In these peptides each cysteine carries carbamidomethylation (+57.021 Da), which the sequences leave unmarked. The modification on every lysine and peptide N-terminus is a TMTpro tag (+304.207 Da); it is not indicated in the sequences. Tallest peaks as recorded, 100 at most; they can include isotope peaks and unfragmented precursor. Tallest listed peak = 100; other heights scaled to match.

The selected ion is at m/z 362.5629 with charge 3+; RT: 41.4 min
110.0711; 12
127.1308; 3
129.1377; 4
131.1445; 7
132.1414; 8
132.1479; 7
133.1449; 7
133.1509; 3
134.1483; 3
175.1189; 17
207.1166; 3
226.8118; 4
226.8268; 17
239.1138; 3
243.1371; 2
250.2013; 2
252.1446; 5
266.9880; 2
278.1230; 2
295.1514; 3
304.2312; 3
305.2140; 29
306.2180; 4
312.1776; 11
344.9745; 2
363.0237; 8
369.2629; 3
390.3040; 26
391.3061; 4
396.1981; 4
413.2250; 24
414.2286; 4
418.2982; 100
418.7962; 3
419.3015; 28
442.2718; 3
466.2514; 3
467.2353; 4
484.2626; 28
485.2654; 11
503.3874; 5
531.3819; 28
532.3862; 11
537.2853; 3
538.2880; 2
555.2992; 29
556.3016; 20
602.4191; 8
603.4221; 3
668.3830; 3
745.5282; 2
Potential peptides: {"LIAATHR": "99%"}
Molecular formula: C42[13C]7H85N13[15N]2O12 | Error: -0.8 ppm
What each peak is:
110.0711: imm. H
127.1308: reporter ion
129.1377: reporter ion
131.1445: reporter ion
132.1414: reporter ion
132.1479: reporter ion
133.1449: reporter ion
133.1509: reporter ion
134.1483: reporter ion
175.1189: y1
207.1166: y3^2+
239.1138: int. TH
295.1514: y2-NH3
305.2140: whole tag
306.2180: whole tag M+1
312.1776: y2
390.3040: a1
391.3061: a1 M+1
396.1981: y3-NH3
413.2250: y3
414.2286: y3 M+1
418.2982: b1
419.3015: b1 M+1
466.2514: y4-H2O
467.2353: y4-NH3
484.2626: y4
485.2654: y4 M+1
503.3874: a2
531.3819: b2
532.3862: b2 M+1
537.2853: y5-H2O
555.2992: y5
556.3016: y5 M+1
602.4191: b3
603.4221: b3 M+1
668.3830: y6

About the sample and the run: For digestion, trypsin was used. Recorded on Orbitrap Fusion Lumos.